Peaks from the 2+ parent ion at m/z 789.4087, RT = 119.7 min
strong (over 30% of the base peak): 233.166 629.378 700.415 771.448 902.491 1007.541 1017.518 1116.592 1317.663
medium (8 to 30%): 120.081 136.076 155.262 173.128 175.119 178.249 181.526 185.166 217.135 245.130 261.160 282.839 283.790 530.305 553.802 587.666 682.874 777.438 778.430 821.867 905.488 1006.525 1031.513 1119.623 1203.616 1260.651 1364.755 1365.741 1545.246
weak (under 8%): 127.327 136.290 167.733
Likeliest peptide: LFGGSVDMAAVNIQR [near certain]
Mods: none
Chemical formula: C68H112N20O21S
Monoisotopic mass: 1576.8032 Da
Share of listed intensity explained: 59%
Bond coverage: 11 of 14
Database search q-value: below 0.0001
From protein: Peroxidase skpo-1 (skpo-1, Q20616)
Protein positions: 490-504
Organism: Caenorhabditis elegans
Neutral mass: 1576.803 Da
Fragment matches: imm F = 120.081, y1 = 175.119, a2 = 233.166, b2 = 261.160, y4 = 530.305, y5 = 629.378, y6 = 700.415, y7 = 771.448, y8 = 902.491, y9 = 1017.518, y10 = 1116.592, y11 = 1203.616, y12 = 1260.651, y13 = 1317.663

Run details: organism=Caenorhabditis elegans. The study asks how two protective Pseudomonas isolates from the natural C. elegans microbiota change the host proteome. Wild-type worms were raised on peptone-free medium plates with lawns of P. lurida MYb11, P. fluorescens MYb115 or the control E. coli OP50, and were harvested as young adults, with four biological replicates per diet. Proteins were subjected to digestion with trypsin. Instrument: Orbitrap Fusion Lumos, HCD.